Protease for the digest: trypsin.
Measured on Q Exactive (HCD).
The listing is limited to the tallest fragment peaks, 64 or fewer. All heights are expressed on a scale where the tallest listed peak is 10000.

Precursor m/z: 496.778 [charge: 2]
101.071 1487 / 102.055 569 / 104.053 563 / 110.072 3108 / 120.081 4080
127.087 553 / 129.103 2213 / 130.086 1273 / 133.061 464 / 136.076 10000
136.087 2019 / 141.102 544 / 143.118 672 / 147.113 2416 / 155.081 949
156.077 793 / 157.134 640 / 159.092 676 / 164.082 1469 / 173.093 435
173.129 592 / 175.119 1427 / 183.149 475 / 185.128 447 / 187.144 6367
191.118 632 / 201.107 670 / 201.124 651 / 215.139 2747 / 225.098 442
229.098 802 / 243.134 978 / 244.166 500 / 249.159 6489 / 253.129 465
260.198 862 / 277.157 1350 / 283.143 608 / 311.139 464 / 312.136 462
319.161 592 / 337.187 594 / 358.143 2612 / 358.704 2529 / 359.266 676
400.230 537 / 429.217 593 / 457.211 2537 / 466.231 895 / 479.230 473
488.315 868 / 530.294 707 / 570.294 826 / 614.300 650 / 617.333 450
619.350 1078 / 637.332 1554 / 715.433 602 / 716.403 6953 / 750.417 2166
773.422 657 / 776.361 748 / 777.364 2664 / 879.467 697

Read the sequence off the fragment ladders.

The neutral mass is 991.541 Da for the 2+ precursor at m/z 496.778.

y series from the C-terminal end, starting value H2O + H+ (19.018):
y1 147.113: +128.095 = K
y2 260.198: +113.085 = L/I
y3 359.266: +99.068 = V
y5 619.350: +260.084 = a mass that would fit E + M
y6 716.403: +97.053 = P
y7 879.467: +163.064 = Y
Subtract the last y ion from the whole peptide (MH+): 113.08 = L/I

Partial sequence: LYP[260.084]VLK. Read L as L or I.

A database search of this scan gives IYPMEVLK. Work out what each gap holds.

260.084: ME, 260.083 by calculation
Peptide mass: 991.541 Da (calculated).

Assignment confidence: high
Peak labels: y1 = 147.113, y2 = 260.198, y3 = 359.266, y5 = 619.350, y6 = 716.403, y6^2 = 358.704, y7 = 879.467, b2 = 277.157, y1-H2O = 129.103, y1-NH3 = 130.086, a2 = 249.159, internal PME = 358.143, internal PMEV = 457.211, internal PMEVL = 570.294, immonium E = 102.055, immonium M = 104.053, immonium Y = 136.076